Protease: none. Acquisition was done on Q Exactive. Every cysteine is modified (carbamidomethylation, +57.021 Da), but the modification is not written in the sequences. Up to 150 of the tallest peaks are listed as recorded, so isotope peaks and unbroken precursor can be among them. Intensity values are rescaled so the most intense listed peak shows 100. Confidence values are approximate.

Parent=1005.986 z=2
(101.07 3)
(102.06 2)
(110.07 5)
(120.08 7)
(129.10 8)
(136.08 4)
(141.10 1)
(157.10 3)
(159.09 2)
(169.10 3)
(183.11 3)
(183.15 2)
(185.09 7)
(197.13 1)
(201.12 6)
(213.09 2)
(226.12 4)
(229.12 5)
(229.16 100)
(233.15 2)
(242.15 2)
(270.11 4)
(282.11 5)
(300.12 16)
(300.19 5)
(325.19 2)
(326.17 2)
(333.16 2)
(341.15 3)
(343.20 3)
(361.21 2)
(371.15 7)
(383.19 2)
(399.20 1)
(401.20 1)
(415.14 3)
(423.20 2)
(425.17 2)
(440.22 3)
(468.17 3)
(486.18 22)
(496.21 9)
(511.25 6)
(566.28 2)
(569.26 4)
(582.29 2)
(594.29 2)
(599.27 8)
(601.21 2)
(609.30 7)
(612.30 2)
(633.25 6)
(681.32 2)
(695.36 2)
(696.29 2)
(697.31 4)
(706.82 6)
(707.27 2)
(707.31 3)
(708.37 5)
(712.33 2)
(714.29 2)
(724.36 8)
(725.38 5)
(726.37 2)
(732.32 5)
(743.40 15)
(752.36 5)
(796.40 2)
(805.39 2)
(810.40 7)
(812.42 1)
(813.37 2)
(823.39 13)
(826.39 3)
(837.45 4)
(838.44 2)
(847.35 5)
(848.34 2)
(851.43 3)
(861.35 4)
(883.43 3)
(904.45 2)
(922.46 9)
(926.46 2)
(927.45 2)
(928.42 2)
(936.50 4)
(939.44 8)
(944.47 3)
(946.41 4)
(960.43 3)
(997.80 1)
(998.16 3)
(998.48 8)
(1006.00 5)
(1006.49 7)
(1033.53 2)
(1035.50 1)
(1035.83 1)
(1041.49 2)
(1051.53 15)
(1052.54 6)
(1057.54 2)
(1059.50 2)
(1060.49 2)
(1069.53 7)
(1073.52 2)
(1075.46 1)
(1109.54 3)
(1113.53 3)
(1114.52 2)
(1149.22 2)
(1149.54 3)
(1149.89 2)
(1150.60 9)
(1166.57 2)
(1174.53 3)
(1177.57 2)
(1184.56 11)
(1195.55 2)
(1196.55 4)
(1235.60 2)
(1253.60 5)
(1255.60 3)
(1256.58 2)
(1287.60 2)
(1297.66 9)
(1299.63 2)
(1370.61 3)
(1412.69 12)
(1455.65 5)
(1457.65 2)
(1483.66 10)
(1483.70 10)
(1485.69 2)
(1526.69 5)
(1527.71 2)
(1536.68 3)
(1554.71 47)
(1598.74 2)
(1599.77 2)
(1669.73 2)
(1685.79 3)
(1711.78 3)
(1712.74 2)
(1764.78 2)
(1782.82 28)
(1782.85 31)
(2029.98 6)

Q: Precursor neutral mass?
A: Subtract 1.00728 from the m/z and multiply the result by 2: 2009.957 Da.

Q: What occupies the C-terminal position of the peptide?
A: L/I, that is, leucine or isoleucine.

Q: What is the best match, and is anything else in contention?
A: LDPSDADFVDVIHTDAAPL (confidence 99%)

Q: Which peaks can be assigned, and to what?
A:
229.16 → y2
300.19 → y3
724.36 → y7
837.45 → y8
936.50 → y9
1051.53 → y10
1150.60 → y11
1297.66 → y12
1412.69 → y13
1598.74 → y15
1685.79 → y16
1782.85 → y17
229.12 → b2
326.17 → b3
599.27 → b6
714.29 → b7
861.35 → b8
960.43 → b9
1075.46 → b10
1174.53 → b11
1287.60 → b12
1711.78 → b16
1782.82 → b17
1033.53 → y10-H2O
696.29 → b7-H2O
1764.78 → b17-H2O
201.12 → a2
282.11 → internal DPS-H2O
300.12 → internal DPS
371.15 → internal PSDA
415.14 → internal DPSD
425.17 → internal HTDA
486.18 → internal PSDAD
633.25 → internal PSDADF
110.07 → imm(H)
120.08 → imm(F)
1052.54 → y10 iso1

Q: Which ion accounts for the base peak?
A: m/z 229.16, ion y2, the last 2 residues (PL), charge 1+.

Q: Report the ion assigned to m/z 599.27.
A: The peak at m/z 599.27 comes from b6, that is, the first 6 residues (LDPSDA), charge 1+.